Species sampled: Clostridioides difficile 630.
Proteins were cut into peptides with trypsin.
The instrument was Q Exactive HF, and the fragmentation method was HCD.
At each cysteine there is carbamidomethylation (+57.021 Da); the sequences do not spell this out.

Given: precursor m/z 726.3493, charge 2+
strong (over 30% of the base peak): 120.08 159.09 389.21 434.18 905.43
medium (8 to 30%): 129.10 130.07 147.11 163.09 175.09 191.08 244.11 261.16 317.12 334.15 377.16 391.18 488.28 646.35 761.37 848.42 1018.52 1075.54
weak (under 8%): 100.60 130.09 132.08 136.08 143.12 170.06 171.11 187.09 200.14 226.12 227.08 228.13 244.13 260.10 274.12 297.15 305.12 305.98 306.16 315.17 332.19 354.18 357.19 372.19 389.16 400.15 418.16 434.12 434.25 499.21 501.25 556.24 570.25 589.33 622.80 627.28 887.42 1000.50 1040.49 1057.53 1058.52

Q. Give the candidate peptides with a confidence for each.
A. [Carbamyl]-FWGLGSDGTVGANK
Est. probability: 85%
Competing matches: none found

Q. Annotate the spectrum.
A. 120.08: immonium F, 129.10: y1-H2O, 130.09: y1-NH3, 143.12: int GL-CO, 147.11: y1, 159.09: immonium W, 163.09: a1, 171.11: int GL, 191.08: b1, 228.13: int GLG, 244.11: int WG, 244.13: y2-NH3, 261.16: y2, 315.17: y3-NH3, 332.19: y3, 357.19: int WGL, 372.19: y4-NH3, 377.16: b2, 389.21: y4, 434.18: b3, 488.28: y5, 501.25: y11-NH3^2, 589.33: y6, 622.80: y13-NH3^2, 646.35: y7, 761.37: y8, 848.42: y9, 887.42: y10-H2O, 905.43: y10, 1000.50: y11-H2O, 1018.52: y11, 1057.53: y12-H2O, 1058.52: y12-NH3, 1075.54: y12

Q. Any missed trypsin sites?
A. No, none.